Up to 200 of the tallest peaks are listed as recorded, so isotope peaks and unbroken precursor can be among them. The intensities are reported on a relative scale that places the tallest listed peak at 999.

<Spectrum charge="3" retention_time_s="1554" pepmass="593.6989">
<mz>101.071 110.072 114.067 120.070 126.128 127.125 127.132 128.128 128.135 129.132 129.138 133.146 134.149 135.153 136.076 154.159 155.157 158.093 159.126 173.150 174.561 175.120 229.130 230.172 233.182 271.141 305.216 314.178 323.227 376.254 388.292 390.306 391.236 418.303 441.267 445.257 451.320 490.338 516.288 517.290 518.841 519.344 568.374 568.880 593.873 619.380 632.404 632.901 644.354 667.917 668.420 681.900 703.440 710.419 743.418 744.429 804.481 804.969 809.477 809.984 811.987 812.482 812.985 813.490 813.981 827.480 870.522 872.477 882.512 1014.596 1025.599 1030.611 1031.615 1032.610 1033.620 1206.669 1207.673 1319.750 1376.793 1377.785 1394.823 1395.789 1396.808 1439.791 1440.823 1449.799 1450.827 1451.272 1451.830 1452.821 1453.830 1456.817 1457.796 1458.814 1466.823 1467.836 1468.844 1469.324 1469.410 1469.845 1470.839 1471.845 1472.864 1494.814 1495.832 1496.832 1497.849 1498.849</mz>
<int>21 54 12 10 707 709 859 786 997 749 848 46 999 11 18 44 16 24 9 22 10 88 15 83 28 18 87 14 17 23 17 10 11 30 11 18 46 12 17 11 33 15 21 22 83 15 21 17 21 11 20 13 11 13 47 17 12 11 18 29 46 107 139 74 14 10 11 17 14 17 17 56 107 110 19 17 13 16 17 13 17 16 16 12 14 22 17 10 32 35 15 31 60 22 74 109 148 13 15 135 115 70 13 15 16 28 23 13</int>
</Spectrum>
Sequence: [+304.2071]-LGK[+304.2071]EVQAAQAR (0.90)
Chemical formula: C65[13C]14H137N19[15N]4O22 | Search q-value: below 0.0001 | Source protein: Apolipoprotein E (Apoe, P08226) | Residues: 103-113 | Protein's organism: Mus musculus
Matched peaks: reporter ion at 134.149, reporter ion at 128.135, reporter ion at 127.132, reporter ion at 129.138, reporter ion at 128.128, reporter ion at 129.132, reporter ion at 127.125, reporter ion at 126.128, y1 at 175.120, cleaved tag at 305.216, y7 at 743.418, reporter ion at 133.146, b4^2+ at 518.841, b1 at 418.303, y1-NH3 at 158.093, b5^2+ 13C at 568.880, b6^2+ at 632.404, b5^2+ at 568.374, y6 at 644.354, Q immonium at 101.071, y4 at 445.257, y8 at 872.477, y5 at 516.288, b6^2+ 13C at 632.901, y2-NH3 at 229.130, b4^2+ 13C at 519.344, reporter ion at 135.153, b7^2+ at 667.917, b8^2+ at 703.440, y5 13C at 517.290, a1 at 390.306

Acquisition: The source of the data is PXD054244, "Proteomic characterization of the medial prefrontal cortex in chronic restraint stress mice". Organism: Mus musculus. Sample details: material: medial prefrontal cortex. Digestion enzyme: trypsin. Which instrument? Orbitrap Fusion Lumos.